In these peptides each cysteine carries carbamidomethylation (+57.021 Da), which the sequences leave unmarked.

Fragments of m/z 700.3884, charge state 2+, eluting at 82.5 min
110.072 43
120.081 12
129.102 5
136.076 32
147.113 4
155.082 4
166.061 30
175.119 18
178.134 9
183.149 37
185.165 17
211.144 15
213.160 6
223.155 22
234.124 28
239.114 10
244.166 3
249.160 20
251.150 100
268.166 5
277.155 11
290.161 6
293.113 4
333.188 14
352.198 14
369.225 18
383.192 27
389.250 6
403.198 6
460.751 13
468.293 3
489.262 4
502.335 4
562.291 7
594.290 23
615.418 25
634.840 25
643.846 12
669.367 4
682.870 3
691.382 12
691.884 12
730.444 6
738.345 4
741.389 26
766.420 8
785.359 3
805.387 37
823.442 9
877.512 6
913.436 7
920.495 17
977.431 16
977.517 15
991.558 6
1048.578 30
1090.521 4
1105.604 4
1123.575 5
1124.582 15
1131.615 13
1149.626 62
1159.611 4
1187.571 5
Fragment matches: 175.119 = y(1) +R | 389.250 = y(3) +TL | 502.335 = y(4) +I | 615.418 = y(5) +I | 730.444 = y(6) +D | 877.512 = y(7) +F | 991.558 = y(8) +N | 1048.578 = y(9) +G | 1149.626 = y(10) +T | 643.846 = y(11) 2+ +H | 251.150 = b(2) +LH | 352.198 = b(3) +T | 785.359 = b(7) | 1131.615 = y(10)-H2O | 634.840 = y(11)-H2O 2+ | 223.155 = a(2) | 691.382 = p-H2O 2+ | 239.114 = internal HT | 110.072 = H immonium | 120.081 = F immonium | 691.884 = p-H2O 2+ 13C
Proposed sequence: LHTGNFDIITLR
Conf.: 99%
Elemental formula: C63H102N18O18
Calculated mass: 1398.7619 Da
Precursor mass error: +0.2 ppm
Explained intensity: 45%
Cleavages seen: 10 of 11
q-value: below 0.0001
Protein: Alanine--glyoxylate aminotransferase 2, mitochondrial (LOC127370292, A0A8C4HAX1)
Position in protein: 188-199
Taxon: Dicentrarchus labrax
Observed mass: 1398.762 Da
Likely also present: YLFGPGPSNVPPR, 2+, precursor 700.87. Ions: 277.155 = b(2) | 369.225 = y(3) | 468.293 = y(4) | 669.367 = y(6) | 766.420 = y(7) | 823.442 = y(8) | 920.495 = y(9) | 977.517 = y(10) | 1124.582 = y(11)

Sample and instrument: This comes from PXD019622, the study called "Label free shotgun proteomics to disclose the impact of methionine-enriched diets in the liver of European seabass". Derived from Dicentrarchus labrax. Protein cleavage by trypsin. Analysis was carried out on Q Exactive.